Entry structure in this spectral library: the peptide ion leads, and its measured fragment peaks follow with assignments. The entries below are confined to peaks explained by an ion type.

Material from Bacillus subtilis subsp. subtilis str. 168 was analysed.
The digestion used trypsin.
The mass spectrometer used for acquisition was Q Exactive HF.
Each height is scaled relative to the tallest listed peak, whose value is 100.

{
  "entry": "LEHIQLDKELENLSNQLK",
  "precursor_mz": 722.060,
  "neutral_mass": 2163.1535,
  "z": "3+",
  "m_z": [101.071, 110.072, 129.102, 130.086, 147.113, 215.139, 223.155, 251.150, 260.197, 362.182, 380.193, 493.278, 589.330, 621.334, 641.349, 674.855, 675.361, 716.054, 788.422, 788.924, 816.458, 836.451, 849.447, 892.989, 893.492, 945.500, 1187.624],
  "height": [20, 95, 70, 37, 50, 31, 22, 23, 20, 17, 100, 25, 73, 24, 60, 17, 19, 20, 21, 27, 39, 21, 26, 21, 39, 29, 21],
  "ann": ["immonium Q", "immonium H", "y1-H2O", "y1-NH3", "y1", "a2", "internal-HI-CO", "internal-HI", "y2", "b3-H2O", "b3", "b4", "y5", "b5", "y16+++", "b11++", "b11++ iso1", "prec-H2O+++", "b13++", "b13++ iso1", "y7", "y14++", "b7", "y15++", "y15++ iso1", "y8", "y10"]
}
P(correct): 99%